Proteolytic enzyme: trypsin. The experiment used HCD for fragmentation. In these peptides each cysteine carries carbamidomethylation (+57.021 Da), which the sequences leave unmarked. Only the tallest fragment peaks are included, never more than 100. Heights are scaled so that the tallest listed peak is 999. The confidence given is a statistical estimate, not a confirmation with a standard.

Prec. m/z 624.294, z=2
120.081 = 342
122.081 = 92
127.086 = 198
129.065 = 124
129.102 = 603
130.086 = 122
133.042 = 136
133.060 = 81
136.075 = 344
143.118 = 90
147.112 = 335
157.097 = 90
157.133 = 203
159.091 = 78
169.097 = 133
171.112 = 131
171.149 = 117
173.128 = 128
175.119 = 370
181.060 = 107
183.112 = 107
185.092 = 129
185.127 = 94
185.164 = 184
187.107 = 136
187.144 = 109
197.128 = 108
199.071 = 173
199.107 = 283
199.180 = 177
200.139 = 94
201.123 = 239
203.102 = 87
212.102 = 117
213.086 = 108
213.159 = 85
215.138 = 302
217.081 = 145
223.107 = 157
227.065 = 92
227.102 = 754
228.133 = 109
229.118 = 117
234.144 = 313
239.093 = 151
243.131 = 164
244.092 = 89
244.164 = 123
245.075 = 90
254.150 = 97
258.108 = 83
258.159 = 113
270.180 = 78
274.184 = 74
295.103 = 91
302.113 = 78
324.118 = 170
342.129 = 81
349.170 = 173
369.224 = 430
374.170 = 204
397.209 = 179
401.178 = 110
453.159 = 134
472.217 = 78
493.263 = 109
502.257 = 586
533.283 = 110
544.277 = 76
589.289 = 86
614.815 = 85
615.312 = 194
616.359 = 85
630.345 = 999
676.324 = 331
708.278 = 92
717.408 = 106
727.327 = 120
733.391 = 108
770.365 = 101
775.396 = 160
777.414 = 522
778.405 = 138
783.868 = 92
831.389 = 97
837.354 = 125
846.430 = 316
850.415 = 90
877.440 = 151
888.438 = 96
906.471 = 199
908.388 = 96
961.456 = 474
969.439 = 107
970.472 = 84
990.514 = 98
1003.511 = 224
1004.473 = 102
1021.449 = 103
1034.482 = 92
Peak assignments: 147.112 is y1 +K, 234.144 is y2 +S, 349.170 is y3 +D, 630.345 is y6 +PAI, 777.414 is y7 +F, 1003.511 is y9 +PE, 502.257 is y9^2+, 245.075 is b2 +ED, 342.129 is b3 +P, 129.102 is y1-18, 130.086 is y1-17, 888.438 is y8-18, 227.065 is b2-18, 324.118 is b3-18, 453.159 is b4-18, 217.081 is a2, 374.170 is internal-PEF, 397.209 is internal-PAID, 120.081 is immonium F
Match: EDPEFPAIDSK
Estimated confidence: almost certain, 99%
PTMs: none; Elemental formula: C55H82N12O21; Bond coverage: 7 of 10; Protein: Calpain-9 (Capn9, A0A2B4RM86); Protein positions: 25-35; Precursor neutral mass: 1246.573 Da; Termini: one end was not made by the enzyme; Stretches of unproven order: E1-D2, P6-I8